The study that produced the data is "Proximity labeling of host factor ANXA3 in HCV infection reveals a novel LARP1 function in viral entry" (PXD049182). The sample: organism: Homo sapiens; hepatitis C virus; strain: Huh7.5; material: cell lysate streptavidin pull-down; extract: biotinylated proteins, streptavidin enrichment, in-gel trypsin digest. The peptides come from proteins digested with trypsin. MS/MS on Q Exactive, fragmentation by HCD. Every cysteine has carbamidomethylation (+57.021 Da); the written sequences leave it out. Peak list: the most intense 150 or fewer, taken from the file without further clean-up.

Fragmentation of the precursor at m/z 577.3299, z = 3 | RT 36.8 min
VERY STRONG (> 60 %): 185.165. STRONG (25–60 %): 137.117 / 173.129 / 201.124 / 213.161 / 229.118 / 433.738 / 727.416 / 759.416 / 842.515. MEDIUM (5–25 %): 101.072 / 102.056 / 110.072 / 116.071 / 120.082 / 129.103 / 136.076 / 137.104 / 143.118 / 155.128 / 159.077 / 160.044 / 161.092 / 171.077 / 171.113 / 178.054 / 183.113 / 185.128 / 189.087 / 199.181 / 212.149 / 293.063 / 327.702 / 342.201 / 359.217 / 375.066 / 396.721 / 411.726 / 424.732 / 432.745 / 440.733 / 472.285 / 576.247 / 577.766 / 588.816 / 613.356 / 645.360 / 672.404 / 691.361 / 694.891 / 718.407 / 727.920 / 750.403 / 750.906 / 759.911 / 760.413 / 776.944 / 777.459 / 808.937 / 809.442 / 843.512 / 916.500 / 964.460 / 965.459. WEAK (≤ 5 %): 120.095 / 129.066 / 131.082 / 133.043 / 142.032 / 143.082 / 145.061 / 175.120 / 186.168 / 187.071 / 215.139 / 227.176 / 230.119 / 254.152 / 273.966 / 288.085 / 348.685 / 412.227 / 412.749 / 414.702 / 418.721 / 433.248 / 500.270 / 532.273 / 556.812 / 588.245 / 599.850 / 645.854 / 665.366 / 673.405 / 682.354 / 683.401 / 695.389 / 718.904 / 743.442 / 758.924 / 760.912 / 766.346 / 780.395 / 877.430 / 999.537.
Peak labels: 155.128 is y1, 665.366 is y5, 780.395 is y6, 916.500 is y7, 532.273 is y8++, 588.816 is y9++, 645.360 is y10++, 694.891 is y11++, 759.416 is y12++, 808.937 is y13++, 213.161 is b2, 342.201 is b3, 137.117 is y1-H2O, 999.537 is y8-CH4SO, 500.270 is y8-CH4SO++, 556.812 is y9-CH4SO++, 613.356 is y10-CH4SO++, 727.416 is y12-CH4SO++, 750.403 is y12-H2O++, 750.906 is y12-NH3++, 776.944 is y13-CH4SO++, 185.165 is a2, 102.056 is Imm-E, 186.168 is a2 isotope, 695.389 is y11++ isotope, 727.920 is y12-CH4SO++ isotope, 759.911 is y12++ isotope, 760.413 is y12++ 2nd isotope, 760.912 is y12++ 3rd isotope, 809.442 is y13++ isotope
Assignment: IVEVLLM[Oxidation]K[Label:13C(6)15N(2)]DR[Label:13C(6)15N(4)]ETNK[Label:13C(6)15N(2)]
Estimated confidence: very high, 99%
Modified residues: oxidation on M7, a heavy SILAC label on K8, a heavy SILAC label on R10 and a heavy SILAC label on K14
Molecular formula: C55[13C]18H130N12[15N]8O24S
Calculated monoisotopic mass: 1728.9654 Da
Precursor mass error: +1.4 ppm
Bond coverage: 10 of 13
Residues whose order the peaks leave open: R10-N13